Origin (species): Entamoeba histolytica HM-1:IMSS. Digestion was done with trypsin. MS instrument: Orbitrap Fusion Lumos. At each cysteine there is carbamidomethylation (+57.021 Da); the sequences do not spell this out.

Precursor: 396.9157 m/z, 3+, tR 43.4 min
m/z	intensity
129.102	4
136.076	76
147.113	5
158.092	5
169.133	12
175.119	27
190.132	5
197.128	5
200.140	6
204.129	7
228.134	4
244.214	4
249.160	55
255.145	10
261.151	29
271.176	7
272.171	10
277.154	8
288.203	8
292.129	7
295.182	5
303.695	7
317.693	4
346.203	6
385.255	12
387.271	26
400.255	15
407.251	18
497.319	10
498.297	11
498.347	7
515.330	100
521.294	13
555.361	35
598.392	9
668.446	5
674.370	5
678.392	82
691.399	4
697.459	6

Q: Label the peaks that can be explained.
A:
  555.361 y5
  261.151 b4^2
  175.119 y1
  407.251 b3
  521.294 b4
  385.255 y3
  272.171 y2
  255.145 y2-NH3
  204.129 b3^2
  346.203 b6^2
  668.446 y6
  674.370 b6-NH3
  158.092 y1-NH3
  317.693 b5^2
  691.399 b6

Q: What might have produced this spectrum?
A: RLHNLGILPR, probability 99%

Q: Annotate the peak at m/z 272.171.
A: m/z 272.171: y2, the last 2 residues (PR), charge 1+.

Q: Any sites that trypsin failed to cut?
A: Yes, 1; the enzyme did not cut after R1.